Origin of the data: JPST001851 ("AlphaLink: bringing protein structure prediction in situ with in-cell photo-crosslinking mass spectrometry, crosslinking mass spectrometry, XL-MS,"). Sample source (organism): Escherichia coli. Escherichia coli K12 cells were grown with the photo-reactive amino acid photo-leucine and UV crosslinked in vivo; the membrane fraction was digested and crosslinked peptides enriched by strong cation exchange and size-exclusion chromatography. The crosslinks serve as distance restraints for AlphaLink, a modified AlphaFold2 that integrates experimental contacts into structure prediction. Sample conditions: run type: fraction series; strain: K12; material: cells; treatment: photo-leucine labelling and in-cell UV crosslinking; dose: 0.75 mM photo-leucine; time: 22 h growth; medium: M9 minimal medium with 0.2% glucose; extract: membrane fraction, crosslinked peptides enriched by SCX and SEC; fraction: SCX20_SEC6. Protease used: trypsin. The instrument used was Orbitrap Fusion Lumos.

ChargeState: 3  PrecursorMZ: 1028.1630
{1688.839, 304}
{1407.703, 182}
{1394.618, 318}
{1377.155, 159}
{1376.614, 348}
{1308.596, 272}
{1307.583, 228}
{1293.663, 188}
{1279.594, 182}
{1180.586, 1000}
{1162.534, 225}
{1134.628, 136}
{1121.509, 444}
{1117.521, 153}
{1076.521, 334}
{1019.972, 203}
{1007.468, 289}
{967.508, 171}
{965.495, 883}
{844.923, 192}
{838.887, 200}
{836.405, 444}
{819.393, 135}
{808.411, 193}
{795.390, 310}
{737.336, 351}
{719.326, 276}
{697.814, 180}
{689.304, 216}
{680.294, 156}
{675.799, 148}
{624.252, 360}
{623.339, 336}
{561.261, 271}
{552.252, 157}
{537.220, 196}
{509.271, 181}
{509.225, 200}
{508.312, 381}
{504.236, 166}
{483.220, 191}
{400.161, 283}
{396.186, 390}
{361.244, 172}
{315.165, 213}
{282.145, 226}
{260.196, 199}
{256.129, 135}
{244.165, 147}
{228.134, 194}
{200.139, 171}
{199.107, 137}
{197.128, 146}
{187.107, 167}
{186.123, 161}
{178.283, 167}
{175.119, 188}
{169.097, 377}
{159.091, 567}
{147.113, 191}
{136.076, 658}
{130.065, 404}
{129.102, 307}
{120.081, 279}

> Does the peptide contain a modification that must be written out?
No.

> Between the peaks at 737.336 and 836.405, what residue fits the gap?
Gap of 99.069 observed, consistent with residue mass 99.068 for valine (V).

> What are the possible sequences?
FDHHSIVGNNWSPALNISQGLGDDFTLK
Estimated confidence: very likely
Close rivals: -

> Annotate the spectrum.
  120.081 imm. F
  129.102 y1-H2O
  147.113 y1
  159.091 imm. W
  169.097 internal PA
  200.139 internal LN-CO
  228.134 internal LN
  256.129 internal SPA
  260.196 y2
  315.165 internal NIS
  361.244 y3
  400.161 b3
  504.236 b9++
  508.312 y4
  509.225 a4
  537.220 b4
  552.252 b10-H2O++
  561.261 b10++
  623.339 y5
  624.252 b5
  689.304 b12-NH3++
  697.814 b12++
  719.326 b6-H2O
  737.336 b6
  795.390 y7
  808.411 a7
  836.405 b7
  965.495 y9
  1007.468 b9
  1076.521 y10-NH3
  1121.509 b10
  1180.586 y11
  1279.594 b24-NH3++
  1293.663 y12
  1307.583 b11
  1308.596 b11 iso1
  1376.614 b12-H2O
  1394.618 b12
  1407.703 y13

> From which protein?
Ferrienterobactin receptor (fepA, P05825), residues 454 to 481.